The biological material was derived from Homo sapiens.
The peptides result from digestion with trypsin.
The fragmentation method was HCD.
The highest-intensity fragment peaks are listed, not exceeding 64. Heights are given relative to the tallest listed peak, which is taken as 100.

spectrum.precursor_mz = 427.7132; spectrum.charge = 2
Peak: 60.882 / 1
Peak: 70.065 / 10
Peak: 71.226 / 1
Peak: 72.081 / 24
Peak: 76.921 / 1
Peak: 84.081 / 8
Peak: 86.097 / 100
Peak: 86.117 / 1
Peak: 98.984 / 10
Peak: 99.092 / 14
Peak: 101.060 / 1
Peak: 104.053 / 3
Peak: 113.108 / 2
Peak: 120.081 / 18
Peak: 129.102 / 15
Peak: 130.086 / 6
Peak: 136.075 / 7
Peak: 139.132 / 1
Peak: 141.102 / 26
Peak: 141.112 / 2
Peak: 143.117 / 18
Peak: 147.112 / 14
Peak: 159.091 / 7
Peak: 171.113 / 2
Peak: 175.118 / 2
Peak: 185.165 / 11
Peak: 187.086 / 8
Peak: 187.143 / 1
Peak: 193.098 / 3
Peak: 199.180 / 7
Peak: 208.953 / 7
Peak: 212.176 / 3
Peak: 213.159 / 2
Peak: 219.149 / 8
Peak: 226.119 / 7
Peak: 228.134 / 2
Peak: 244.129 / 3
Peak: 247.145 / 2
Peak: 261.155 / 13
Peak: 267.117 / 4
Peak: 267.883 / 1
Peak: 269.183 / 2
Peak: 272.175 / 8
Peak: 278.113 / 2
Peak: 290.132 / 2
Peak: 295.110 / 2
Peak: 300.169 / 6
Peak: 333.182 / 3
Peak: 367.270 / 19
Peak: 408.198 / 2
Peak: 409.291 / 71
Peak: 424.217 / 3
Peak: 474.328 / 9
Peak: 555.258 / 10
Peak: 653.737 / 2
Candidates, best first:
1) LWMYNK [95%]
Formula: C41H59N9O9S
Precursor mass error: -4.4 ppm
Protein: WD repeat-containing protein 75 (WDR75, Q8IWA0)
Taxon: Homo sapiens
Observed mass: 853.412 Da
Peaks accounted for: 84.081 Imm-K-NH3, 86.097 Imm-L/I, 104.053 Imm-M, 129.102 y1-H2O, 130.086 y1-NH3, 136.075 Imm-Y, 147.112 y1, 159.091 Imm-W, 244.129 y2-NH3, 261.155 y2, 272.175 a2, 300.169 b2, 424.217 y3, 555.258 y4